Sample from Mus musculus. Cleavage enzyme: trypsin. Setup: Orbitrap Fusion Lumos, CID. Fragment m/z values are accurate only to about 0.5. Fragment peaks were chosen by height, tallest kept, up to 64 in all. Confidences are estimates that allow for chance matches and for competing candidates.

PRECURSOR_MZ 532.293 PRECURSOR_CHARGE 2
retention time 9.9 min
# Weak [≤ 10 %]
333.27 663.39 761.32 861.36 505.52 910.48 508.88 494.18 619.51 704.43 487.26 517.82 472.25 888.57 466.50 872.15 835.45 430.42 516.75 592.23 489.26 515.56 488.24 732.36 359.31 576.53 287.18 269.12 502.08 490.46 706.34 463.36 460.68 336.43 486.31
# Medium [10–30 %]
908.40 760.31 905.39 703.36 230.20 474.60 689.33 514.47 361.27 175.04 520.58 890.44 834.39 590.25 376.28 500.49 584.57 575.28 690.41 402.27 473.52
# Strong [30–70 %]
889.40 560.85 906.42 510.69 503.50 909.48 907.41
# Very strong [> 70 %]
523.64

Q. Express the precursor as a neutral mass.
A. In daltons, 1062.571, from (m/z − 1.00728) × 2.

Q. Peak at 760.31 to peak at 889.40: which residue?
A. The interval measures 129.09 and matches glutamate (E), residue mass 129.04.

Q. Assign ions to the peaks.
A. y1 +R (175.04); y5 (575.28); y6 +Q (703.36); b1 +(tmt)-M (361.27); b2 +Q (489.26); b4 +SI (689.33); b5 +A (760.31); b6 +E (889.40); y2-NH3 (287.18); b2-NH3 (472.25); a1 (333.27); a5 (732.36); prec-H2O²⁺ (523.64); b4+i (690.41); y6+i (704.43); b5+i (761.32); b6+i (890.44)

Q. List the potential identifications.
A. (tmt)-MQSIAER (confidence 98%)

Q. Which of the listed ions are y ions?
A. y1, y5 and y6.